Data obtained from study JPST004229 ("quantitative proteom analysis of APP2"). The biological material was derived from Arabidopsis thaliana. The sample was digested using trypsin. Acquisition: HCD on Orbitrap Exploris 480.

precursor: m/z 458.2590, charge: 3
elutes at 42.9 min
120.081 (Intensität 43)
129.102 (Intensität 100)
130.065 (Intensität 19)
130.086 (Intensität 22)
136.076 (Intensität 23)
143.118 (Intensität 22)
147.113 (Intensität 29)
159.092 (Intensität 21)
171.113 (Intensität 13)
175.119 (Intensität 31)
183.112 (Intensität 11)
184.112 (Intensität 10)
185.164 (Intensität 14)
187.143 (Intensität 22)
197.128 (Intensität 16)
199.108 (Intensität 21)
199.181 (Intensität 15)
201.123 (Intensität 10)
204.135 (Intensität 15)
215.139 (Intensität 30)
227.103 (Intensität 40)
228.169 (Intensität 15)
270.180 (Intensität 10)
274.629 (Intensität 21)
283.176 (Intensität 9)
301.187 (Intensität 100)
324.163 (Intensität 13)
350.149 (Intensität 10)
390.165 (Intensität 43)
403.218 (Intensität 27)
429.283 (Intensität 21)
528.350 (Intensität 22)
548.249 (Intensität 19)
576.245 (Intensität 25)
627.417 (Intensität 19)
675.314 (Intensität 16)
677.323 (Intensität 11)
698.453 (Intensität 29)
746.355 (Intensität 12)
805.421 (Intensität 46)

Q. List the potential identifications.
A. PEYWVAVVKPGK (confidence 99%)

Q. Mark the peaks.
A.
129.102,y(1)-H2O
301.187,y(3)
390.165,b(3)
227.103,b(2)
147.113,y(1)
698.453,y(7)
576.245,b(4)
136.076,Imm-Y
143.118,internal VA-CO
130.086,y(1)-NH3
528.350,y(5)
429.283,y(4)
159.092,Imm-W
199.108,a(2)
627.417,y(6)
548.249,a(4)
675.314,b(5)
228.169,internal VK
204.135,y(2)
171.113,internal VA
746.355,b(6)
270.180,internal VAV
350.149,internal YW
283.176,y(3)-H2O

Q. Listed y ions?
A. y1, y2, y3, y4, y5, y6 and y7.

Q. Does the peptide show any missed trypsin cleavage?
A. No site was missed.

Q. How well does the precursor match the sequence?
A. Calculation gives m/z 458.2590, hence an error of +0.1 ppm.